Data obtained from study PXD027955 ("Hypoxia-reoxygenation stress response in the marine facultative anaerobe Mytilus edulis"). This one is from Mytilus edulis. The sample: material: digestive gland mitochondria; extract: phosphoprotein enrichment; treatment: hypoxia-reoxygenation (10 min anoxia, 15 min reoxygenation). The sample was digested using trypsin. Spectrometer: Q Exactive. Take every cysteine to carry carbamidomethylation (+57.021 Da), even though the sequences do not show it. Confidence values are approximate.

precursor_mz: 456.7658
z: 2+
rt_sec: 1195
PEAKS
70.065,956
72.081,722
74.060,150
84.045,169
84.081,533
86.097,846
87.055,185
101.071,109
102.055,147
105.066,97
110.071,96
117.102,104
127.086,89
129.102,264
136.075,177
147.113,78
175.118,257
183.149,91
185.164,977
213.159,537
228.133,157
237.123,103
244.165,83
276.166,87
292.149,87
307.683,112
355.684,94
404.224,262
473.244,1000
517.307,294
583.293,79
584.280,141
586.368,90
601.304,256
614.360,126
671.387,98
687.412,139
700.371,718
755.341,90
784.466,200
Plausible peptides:
* VIVQPSNR, probability 0.99
Mods: none; Calculated mass: 911.5189 Da; Protein's organism: Mytilus edulis
What each peak is: 70.065 (Imm-P); 72.081 (Imm-V); 84.045 (Imm-Q-17); 86.097 (Imm-L/I); 87.055 (Imm-N); 101.071 (Imm-Q); 175.118 (y1); 185.164 (a2); 213.159 (b2); 228.133 (internal VQ); 237.123 (y4(2+)); 292.149 (y5-18(2+)); 473.244 (y4); 583.293 (y5-18); 584.280 (y5-17); 601.304 (y5); 700.371 (y6)